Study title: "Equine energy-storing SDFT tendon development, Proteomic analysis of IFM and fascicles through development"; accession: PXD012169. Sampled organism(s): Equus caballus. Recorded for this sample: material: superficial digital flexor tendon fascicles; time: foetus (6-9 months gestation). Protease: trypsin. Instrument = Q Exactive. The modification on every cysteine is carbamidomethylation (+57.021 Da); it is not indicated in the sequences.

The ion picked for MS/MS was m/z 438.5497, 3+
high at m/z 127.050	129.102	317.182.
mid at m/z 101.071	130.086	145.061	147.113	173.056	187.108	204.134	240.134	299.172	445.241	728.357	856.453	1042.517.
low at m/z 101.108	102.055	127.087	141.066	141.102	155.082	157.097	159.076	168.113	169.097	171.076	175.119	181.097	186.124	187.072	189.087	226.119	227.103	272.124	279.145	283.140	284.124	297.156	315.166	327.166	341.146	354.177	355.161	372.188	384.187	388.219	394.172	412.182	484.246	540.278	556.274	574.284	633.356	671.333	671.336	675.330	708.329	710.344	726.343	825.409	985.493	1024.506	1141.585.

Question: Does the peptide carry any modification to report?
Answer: Yes. To be listed: oxidation on P12.

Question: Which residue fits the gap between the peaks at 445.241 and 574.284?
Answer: gap=129.043; residue=glutamate (E); residue mass=129.043

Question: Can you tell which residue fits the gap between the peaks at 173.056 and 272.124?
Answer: The two peaks differ by 99.068; this matches valine (V), residue mass 99.068.

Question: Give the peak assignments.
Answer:
imm K	101.108
imm E	102.055
internal-GP-CO	127.087
y1-H2O	129.102
y1-NH3	130.086
a2	145.061
y1	147.113
internal-GP	155.082
internal-VG	157.097
internal-GE-CO	159.076
internal-P[Oxidation]G	171.076
b2	173.056
y2-H2O	186.124
internal-GE	187.072
y2-NH3	187.108
y2	204.134
internal-PE	227.103
b3	272.124
internal-GPE	284.124
internal-GEK-H2O	297.156
y3-H2O	299.172
internal-GEK	315.166
y3	317.182
y7-H2O 2+	327.166
internal-GPEG	341.146
internal-PEGA	355.161
internal-GEKG	372.188
y4	388.219
y5	445.241
y10-H2O 2+	484.246
y6-H2O	556.274
y6	574.284
y7	671.336
y8-H2O	710.344
y8	728.357
y9	856.453
y10	985.493
y11-H2O	1024.506
y11	1042.517
y12	1141.585

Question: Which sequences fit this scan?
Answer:
  GDVGEKGPEGAP[Oxidation]GK 90%

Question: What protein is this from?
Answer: Collagen type II alpha 1 chain (COL2A1, A0A5F5PIB7), residues 810 to 823.